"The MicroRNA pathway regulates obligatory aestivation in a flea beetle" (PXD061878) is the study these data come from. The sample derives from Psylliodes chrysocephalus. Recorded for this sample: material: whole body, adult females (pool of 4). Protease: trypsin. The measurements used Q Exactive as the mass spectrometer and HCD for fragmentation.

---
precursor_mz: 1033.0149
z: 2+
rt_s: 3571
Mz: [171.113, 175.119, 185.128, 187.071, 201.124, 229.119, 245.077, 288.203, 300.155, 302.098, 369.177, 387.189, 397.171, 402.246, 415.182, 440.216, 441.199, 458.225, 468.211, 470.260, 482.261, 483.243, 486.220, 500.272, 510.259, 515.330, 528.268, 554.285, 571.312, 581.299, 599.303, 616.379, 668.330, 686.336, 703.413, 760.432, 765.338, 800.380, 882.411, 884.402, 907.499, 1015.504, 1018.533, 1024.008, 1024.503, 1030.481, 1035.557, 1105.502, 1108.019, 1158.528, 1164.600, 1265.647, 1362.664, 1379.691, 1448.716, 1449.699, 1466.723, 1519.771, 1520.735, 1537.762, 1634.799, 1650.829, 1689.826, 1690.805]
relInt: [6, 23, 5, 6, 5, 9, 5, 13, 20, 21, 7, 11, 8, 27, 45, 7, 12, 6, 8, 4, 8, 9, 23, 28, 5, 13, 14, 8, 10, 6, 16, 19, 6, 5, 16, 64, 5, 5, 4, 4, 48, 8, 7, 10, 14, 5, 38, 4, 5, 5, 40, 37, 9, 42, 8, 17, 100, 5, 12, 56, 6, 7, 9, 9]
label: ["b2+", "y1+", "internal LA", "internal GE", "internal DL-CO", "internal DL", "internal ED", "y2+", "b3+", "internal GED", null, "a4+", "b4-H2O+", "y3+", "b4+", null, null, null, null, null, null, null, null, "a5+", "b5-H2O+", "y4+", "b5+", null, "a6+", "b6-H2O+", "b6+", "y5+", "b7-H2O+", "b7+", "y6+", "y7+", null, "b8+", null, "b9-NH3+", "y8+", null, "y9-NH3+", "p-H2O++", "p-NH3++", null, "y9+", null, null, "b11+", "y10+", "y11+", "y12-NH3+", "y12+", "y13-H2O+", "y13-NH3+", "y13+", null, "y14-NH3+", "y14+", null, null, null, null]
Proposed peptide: LGEDLASNTEQFGSTLNIR, probability 99%
Modifications: none
Precursor mass error: +1.4 ppm
Explained intensity: 84%
Bond coverage: 17 of 18
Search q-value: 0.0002
Source protein: Basement membrane-specific heparan sulfate proteoglycan core protein (PSYICH_LOCUS13547, A0A9P0D2X8)
Residues: 2780-2798
Protein's organism: Psylliodes chrysocephalus